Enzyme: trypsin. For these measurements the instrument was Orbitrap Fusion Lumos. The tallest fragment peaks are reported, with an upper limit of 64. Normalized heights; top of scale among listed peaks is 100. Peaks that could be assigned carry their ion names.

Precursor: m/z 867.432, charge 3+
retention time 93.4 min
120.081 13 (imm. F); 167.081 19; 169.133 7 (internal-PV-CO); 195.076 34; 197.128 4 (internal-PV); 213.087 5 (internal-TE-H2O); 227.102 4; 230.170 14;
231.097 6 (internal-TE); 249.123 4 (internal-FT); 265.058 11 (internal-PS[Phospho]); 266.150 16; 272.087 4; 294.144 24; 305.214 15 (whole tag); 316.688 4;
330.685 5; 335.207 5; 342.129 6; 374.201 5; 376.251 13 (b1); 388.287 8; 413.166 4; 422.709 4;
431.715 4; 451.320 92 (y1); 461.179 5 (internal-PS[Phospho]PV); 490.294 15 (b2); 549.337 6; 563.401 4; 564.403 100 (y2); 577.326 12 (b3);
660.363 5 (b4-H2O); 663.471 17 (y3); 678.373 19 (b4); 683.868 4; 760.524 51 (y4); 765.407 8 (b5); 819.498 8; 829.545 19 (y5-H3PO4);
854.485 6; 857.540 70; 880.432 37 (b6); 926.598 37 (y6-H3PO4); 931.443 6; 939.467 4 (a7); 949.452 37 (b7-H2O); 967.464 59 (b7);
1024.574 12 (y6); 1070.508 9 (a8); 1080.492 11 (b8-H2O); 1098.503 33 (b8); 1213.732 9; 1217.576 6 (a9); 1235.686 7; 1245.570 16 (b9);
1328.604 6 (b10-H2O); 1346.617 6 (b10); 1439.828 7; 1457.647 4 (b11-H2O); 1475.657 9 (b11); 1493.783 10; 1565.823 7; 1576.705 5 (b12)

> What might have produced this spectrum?
1. [TMTpro]-ANSTSDSMFTETPS[Phospho]PVLK[TMTpro], 0.99

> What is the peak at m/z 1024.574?
mz=1024.574; ion=y6; description=the last 6 residues (PSPVLK), charge 1+

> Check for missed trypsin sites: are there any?
No.